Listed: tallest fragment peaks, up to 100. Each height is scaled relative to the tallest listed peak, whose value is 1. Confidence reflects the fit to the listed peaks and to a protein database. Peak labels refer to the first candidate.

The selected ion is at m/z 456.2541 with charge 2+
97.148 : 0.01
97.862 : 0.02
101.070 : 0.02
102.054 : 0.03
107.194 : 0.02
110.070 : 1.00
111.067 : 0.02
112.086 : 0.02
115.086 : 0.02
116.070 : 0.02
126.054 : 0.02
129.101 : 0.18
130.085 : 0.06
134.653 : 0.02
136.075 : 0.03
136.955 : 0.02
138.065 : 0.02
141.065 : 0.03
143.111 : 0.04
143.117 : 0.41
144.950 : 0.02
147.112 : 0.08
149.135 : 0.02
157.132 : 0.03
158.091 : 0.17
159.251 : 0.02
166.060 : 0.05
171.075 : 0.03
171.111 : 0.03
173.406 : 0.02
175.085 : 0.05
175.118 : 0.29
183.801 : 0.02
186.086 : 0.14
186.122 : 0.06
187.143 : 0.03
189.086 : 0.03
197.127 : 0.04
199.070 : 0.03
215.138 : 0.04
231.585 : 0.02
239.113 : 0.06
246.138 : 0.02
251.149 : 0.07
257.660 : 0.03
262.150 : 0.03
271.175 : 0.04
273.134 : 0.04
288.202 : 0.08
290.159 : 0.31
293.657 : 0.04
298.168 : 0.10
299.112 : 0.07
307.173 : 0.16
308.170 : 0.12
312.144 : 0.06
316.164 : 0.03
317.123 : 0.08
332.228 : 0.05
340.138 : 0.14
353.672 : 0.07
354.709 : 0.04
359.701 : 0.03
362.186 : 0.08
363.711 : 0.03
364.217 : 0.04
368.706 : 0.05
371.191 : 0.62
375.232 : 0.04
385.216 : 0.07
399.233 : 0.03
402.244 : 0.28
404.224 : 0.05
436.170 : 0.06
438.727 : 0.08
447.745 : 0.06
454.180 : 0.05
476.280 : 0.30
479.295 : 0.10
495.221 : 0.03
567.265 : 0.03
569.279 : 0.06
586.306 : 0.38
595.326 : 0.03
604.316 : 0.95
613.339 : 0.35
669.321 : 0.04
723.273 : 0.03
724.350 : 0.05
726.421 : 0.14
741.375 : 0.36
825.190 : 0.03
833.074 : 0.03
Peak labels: [(175.12, "y1 +R"), (262.15, "y2 +S"), (375.23, "y3 +L"), (476.28, "y4 +T"), (613.34, "y5 +H"), (307.17, "y5^2"), (726.42, "y6 +L"), (363.71, "y6^2"), (399.23, "y7^2 +A"), (186.09, "b2 +NA"), (595.33, "y5-H2O"), (298.17, "y5-H2O^2"), (354.71, "y6-H2O^2"), (158.09, "a2"), (271.18, "a3"), (447.75, "p-NH3^2"), (110.07, "immonium H"), (112.09, "immonium R-NH3")]
Top candidate: NALHTLSR
P(correct): 99%
Alternative assignments: none
Precursor error: -5.3 ppm | Intensity explained: 32% | Bonds covered: 7 of 7 | Protein: Signal transduction histidine kinase, LytS (Fjoh_4133, A5FCD5) | Location: 194-201 | Protein's organism: Flavobacterium johnsoniae | Measured neutral mass: 910.494 Da | Stretches of unproven order: none

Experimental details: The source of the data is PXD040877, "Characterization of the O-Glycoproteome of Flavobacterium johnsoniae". In terms of species, the sample is from Flavobacterium johnsoniae UW101. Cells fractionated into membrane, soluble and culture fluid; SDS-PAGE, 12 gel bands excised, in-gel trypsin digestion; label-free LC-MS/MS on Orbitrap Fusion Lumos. The protein sample was treated with trypsin for digestion. The data come from Orbitrap Fusion Lumos.